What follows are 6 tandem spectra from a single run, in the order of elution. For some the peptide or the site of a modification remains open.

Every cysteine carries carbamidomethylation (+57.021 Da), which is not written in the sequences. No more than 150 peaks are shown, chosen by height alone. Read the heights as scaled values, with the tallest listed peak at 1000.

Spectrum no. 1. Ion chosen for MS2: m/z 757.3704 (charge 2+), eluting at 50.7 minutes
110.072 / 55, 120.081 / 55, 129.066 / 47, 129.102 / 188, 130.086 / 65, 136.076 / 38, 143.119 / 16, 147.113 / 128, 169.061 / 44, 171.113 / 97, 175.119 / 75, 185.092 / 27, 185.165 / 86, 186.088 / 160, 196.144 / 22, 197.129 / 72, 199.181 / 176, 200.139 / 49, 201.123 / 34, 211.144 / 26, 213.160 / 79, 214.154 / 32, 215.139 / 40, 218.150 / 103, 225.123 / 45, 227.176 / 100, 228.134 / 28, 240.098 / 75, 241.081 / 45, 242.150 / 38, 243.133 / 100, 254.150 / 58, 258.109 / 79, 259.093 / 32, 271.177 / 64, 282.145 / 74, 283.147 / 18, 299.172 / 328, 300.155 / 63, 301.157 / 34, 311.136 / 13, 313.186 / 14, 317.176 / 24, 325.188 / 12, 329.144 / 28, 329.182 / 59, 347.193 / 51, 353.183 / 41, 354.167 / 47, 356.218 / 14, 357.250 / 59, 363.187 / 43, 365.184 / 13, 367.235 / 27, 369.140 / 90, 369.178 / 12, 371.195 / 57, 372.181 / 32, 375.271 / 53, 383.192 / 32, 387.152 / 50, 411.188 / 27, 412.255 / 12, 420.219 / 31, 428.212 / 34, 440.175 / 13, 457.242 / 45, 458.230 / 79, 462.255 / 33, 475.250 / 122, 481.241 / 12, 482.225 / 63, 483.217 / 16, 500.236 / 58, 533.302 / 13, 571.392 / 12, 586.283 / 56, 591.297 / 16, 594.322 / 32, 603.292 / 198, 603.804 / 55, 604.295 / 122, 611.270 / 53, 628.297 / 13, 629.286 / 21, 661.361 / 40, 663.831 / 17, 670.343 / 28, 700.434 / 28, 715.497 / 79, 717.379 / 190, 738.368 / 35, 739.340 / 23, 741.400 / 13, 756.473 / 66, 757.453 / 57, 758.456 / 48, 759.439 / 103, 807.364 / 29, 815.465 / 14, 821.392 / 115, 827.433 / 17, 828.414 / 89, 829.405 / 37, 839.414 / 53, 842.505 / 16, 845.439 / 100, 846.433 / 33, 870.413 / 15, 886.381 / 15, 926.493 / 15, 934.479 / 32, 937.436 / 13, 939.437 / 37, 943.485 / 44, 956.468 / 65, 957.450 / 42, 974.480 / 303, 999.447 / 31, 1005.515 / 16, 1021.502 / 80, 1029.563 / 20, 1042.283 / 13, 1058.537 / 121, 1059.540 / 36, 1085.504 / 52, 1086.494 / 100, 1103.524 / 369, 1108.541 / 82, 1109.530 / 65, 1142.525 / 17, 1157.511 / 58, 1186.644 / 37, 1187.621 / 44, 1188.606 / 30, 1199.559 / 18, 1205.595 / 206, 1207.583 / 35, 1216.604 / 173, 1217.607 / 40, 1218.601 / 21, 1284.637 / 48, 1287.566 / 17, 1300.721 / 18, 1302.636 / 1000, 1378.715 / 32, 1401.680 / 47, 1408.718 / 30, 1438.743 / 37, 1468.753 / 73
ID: LLEASCTFEVSEK selected as M+1 (prob. 0.90)
Calculated mass: 1511.7178 Da
Marked peaks: 120.081 immonium F | 129.102 y1-H2O | 130.086 y1-NH3 | 147.113 y1 | 199.181 a2 | 227.176 b2 | 356.218 b3 | 363.187 y3 | 420.219 y7 2+ | 462.255 y4 | 500.236 y8 2+ | 591.297 y5 | 738.368 y6 | 821.392 y7-H2O | 839.414 y7 | 999.447 y8 | 1086.494 y9 | 1157.511 y10

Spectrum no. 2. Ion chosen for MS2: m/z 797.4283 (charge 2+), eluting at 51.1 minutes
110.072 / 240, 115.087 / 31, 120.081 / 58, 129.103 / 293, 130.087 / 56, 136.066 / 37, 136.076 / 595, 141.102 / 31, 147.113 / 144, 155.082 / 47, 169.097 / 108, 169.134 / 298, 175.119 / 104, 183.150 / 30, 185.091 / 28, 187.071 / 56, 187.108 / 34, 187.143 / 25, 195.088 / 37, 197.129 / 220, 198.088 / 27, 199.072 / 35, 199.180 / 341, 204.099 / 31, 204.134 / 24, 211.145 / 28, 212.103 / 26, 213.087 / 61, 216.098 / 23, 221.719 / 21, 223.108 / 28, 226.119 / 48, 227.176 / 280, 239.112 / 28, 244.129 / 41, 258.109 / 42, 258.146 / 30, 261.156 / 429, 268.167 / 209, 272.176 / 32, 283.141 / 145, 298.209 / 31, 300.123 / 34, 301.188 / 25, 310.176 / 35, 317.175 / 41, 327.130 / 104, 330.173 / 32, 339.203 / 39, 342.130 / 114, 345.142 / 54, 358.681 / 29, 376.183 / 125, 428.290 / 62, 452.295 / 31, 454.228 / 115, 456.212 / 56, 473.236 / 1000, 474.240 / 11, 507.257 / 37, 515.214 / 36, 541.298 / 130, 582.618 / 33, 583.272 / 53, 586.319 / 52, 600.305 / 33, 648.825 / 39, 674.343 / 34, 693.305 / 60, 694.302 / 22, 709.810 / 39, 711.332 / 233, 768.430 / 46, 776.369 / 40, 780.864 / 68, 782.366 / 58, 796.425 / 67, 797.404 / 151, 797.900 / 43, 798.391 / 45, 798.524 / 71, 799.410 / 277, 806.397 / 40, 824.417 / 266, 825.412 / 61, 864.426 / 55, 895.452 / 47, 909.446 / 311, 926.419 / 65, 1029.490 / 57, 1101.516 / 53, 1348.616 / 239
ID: LIAPVAGEEGAIPN[Deamidated]NK (prob. 0.90) / LIAPVAGEEGAIPNN[Deamidated]K (prob. 0.05)
Positional isomers that this scan does not fully resolve.
Calculated mass: 1592.8410 Da | Precursor error: +0.7 ppm | Protein match: L-lactate dehydrogenase (JEQ12_014878, A0A6P7DY93)
Marked peaks for the leading candidate: 129.103 y1-H2O | 130.087 y1-NH3 | 147.113 y1 | 199.180 a2 | 227.176 b2 | 244.129 y2-NH3 | 258.109 internal AGE | 261.156 y2 | 268.167 internal APV | 298.209 b3 | 327.130 internal PN[Deamidated]N | 339.203 internal APVA | 376.183 y3 | 454.228 internal PVAGE | 456.212 y4-NH3 | 473.236 y4 | 474.240 y4 isotope | 583.272 internal PVAGEE | 586.319 y5 | 600.305 y12 2+ | 648.825 y13 2+ | 1029.490 y10

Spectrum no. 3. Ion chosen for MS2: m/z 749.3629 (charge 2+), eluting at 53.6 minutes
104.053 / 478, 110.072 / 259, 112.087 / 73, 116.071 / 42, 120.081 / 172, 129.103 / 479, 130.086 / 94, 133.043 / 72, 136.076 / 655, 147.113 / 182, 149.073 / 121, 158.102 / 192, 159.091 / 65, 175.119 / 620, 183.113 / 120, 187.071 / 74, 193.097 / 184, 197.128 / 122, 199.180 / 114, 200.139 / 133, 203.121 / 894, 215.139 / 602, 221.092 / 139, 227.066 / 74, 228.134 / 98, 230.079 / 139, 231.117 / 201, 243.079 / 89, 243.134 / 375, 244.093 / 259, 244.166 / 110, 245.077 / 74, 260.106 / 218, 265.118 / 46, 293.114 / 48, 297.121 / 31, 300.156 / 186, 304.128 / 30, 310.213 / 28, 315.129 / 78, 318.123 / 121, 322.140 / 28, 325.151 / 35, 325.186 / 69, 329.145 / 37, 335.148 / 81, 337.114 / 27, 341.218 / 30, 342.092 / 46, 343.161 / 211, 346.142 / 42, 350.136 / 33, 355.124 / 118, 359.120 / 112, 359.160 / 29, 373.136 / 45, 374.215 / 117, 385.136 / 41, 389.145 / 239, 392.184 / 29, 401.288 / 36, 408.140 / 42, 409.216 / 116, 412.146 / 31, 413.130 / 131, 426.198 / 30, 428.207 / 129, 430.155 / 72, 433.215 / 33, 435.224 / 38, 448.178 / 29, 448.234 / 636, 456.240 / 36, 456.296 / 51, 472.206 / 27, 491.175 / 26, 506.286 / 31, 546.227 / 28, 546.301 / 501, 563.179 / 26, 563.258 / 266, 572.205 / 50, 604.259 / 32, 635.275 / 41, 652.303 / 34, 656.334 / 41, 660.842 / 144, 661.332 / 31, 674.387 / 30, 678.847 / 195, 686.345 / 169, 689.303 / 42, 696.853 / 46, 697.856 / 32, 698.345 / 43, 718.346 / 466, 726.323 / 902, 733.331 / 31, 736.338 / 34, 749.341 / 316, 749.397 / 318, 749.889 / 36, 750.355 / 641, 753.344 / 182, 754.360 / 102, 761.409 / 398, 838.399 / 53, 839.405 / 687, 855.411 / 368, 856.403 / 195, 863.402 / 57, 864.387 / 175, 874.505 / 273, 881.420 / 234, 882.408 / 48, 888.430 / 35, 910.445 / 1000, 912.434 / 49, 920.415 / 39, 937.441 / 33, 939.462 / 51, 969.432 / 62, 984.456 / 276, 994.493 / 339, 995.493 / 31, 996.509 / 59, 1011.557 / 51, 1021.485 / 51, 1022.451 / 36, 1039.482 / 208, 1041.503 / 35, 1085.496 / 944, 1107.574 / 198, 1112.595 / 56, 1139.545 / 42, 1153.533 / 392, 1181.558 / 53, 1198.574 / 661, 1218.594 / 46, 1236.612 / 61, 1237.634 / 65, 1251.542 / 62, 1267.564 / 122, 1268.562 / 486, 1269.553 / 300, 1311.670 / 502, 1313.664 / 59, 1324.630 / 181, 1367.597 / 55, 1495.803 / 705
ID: MQELLQTQDFSR selected as M+2 (prob. 0.90)
Calculated mass: 1494.7137 Da
Marked peaks: 104.053 immonium M | 112.087 immonium R-NH3 | 120.081 immonium F | 175.119 y1 | 243.079 b2-NH3 | 260.106 b2 | 389.145 b3 | 392.184 y3-NH3 | 409.216 y3 | 635.275 y5-NH3 | 652.303 y5 | 753.344 y6 | 863.402 y7-H2O | 864.387 y7-NH3 | 881.420 y7 | 994.493 y8 | 995.493 y8 isotope | 1107.574 y9 | 1218.594 y10-H2O | 1236.612 y10

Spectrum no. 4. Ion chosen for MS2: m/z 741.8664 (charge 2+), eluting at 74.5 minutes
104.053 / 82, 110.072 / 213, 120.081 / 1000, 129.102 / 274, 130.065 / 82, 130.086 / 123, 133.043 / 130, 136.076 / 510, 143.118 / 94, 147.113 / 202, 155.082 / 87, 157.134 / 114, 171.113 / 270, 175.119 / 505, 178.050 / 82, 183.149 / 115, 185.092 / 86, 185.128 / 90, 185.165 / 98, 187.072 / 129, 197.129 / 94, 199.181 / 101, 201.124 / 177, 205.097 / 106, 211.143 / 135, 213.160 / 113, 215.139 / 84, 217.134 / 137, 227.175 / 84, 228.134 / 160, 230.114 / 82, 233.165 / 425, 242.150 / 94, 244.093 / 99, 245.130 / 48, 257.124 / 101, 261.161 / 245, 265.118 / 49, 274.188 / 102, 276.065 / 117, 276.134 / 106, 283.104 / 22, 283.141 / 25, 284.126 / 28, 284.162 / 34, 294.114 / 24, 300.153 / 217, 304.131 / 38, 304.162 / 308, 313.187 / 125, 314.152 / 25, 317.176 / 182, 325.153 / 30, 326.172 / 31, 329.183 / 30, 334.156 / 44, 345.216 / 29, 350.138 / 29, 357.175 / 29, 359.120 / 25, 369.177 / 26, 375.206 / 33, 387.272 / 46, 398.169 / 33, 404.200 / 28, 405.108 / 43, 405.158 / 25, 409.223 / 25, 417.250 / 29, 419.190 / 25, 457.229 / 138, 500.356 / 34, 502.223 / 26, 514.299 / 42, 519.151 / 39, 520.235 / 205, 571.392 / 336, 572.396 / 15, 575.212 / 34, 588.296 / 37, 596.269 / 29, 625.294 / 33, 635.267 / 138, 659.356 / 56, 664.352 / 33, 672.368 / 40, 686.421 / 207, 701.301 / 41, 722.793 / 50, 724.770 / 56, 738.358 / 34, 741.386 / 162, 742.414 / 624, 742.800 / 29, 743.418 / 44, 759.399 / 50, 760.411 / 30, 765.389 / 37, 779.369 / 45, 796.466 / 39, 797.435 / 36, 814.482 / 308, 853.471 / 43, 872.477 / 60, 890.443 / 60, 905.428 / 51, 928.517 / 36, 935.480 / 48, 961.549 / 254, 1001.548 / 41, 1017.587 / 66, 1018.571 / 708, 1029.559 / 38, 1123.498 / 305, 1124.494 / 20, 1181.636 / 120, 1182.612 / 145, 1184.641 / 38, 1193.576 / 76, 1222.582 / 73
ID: LFVGGLNFN[Deamidated]TDER (prob. 0.98)
Calculated mass: 1481.7151 Da | Precursor error: +2.1 ppm
Marked peaks: 120.081 immonium F | 175.119 y1 | 228.134 internal GGL | 233.165 a2 | 261.161 b2 | 304.162 y2 | 375.206 internal LNF | 417.250 b4 | 419.190 y3 | 502.223 y4-H2O | 520.235 y4 | 635.267 y5 | 1123.498 y10 | 1124.494 y10 isotope | 1222.582 y11

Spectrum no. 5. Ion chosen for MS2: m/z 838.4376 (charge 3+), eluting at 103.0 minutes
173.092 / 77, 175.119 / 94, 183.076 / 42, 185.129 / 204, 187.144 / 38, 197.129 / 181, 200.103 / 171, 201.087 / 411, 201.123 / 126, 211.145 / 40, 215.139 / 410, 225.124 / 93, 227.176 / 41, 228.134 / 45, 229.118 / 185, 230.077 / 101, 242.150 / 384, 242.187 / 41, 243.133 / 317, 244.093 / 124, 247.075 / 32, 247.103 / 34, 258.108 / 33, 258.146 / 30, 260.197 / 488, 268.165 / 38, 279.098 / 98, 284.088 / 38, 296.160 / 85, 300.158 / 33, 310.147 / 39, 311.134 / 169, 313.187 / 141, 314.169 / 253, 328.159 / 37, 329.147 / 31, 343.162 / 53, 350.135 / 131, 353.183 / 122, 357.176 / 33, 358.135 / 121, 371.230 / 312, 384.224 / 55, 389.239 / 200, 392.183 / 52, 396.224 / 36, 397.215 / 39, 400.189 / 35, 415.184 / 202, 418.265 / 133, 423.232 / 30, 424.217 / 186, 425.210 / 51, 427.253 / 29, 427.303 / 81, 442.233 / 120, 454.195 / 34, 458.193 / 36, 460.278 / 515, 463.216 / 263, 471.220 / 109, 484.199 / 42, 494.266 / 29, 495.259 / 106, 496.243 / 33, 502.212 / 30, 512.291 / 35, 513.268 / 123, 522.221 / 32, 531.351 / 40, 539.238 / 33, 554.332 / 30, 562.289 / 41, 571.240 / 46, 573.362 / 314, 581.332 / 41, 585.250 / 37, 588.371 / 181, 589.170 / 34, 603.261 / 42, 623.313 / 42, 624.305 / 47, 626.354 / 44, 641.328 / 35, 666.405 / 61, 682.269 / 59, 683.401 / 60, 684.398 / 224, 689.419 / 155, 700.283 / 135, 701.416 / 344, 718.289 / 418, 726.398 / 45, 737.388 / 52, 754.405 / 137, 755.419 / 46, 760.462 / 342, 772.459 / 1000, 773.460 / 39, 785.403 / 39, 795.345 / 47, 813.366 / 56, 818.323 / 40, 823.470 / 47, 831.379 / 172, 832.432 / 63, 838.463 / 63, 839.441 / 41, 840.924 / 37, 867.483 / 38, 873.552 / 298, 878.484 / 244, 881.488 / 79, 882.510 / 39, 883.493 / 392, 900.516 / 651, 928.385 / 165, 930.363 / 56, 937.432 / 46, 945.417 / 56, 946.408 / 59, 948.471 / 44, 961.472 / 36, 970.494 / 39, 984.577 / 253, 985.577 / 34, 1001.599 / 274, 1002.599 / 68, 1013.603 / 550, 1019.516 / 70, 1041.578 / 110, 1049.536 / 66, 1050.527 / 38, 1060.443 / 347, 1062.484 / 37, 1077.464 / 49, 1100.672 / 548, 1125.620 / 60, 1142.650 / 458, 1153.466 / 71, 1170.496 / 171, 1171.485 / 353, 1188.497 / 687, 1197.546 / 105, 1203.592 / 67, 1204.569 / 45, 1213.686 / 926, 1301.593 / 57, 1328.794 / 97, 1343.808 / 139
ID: LGGLAAAAGTRIMGKEMEAGAQRPR selected as M+1 (prob. 0.35) / LGGLAAAAGTRIMGKEMEAGAQ[Deamidated]RPR (prob. 0.25)
A deamidated peptide is hard to tell from a heavier isotope of the unmodified one.
Marked peaks for the leading candidate: 175.119 y1 | 228.134 b3 | 554.332 b7 | 684.398 y6 | 755.419 y7 | 832.432 p-NH3 3+ | 970.494 b21-NH3 2+

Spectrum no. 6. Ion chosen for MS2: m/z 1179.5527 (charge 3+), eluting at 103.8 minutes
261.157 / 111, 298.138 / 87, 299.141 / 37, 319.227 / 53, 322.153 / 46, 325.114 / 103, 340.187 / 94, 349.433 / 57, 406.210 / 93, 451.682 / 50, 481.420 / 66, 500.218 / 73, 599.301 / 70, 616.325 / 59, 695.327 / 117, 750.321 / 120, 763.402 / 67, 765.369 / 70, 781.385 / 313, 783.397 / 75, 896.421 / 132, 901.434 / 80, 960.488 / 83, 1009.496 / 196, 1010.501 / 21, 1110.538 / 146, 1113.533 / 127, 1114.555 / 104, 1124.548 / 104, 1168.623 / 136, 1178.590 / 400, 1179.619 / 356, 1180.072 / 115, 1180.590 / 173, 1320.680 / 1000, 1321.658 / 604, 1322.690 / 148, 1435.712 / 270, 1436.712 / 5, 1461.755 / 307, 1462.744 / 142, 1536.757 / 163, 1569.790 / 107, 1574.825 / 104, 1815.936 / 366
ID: WYTSYACPEEPLECIVTDPITLDQYDLSR selected as M+2 (prob. 0.90)
Calculated mass: 3533.6007 Da
Marked peaks: 322.153 a2 | 340.187 internal EPL | 500.218 internal PLEC | 695.327 internal PEEPLE | 781.385 y6 | 896.421 y7 | 1009.496 y8 | 1010.501 y8 isotope | 1110.538 y9 | 1320.680 y11 | 1435.712 y12 | 1436.712 y12 isotope | 1536.757 y13

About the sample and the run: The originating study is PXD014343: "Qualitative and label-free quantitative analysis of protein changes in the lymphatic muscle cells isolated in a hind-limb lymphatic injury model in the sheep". The analysed material came from Ovis aries. Primary lymphatic muscle cells (passages 5-7) lysed in 8 M urea/2% SDS/ammonium bicarbonate, sonicated, reduced, alkylated, trypsin digested; label-free LC-MS/MS on Q Exactive Plus (spectral counting and MS1 area). Recorded for this sample: material: primary lymphatic muscle cells (cultured); medium: DMEM high glucose with 10% fetal bovine serum; pooling: cells pooled from three sheep by leg of origin. Proteolysis was carried out with trypsin.